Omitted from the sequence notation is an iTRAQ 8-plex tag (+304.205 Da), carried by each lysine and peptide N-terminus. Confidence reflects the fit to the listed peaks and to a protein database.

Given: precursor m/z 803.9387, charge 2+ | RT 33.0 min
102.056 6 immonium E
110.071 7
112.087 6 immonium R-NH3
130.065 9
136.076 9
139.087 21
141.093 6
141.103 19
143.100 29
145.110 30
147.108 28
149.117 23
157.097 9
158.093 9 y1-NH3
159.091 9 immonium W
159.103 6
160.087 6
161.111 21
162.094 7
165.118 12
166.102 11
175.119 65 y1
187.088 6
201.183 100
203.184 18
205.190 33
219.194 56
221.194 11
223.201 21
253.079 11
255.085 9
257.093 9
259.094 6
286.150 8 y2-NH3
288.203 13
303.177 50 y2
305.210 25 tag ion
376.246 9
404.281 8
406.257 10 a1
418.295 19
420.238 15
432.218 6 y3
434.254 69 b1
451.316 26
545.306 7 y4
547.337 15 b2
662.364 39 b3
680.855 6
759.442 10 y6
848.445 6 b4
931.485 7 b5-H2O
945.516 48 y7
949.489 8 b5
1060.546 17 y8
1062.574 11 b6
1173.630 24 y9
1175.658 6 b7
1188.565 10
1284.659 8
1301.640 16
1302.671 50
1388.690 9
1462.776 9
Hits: {"EIDWTLLEQR": 0.99}
Formula: C65[13C]7H115N18[15N]O22 | Theoretical neutral mass: 1605.8669 Da | Intensity explained: 39% | Bond coverage: 9 of 9 | Neutral mass: 1605.863 Da | Residues the ladder does not order: none

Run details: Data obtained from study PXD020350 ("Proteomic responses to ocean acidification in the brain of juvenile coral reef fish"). Source organism: Acanthochromis polyacanthus. Experimental condition: material: whole brain; time: juvenile, 5 weeks old; extract: protein, tryptic peptides, SCX fractionated; mixed channels: control and elevated CO2 (short-term, long-term, inter-generational) for sensitive and tolerant parental phenotypes. Digested with trypsin. The instrument used was Q Exactive HF.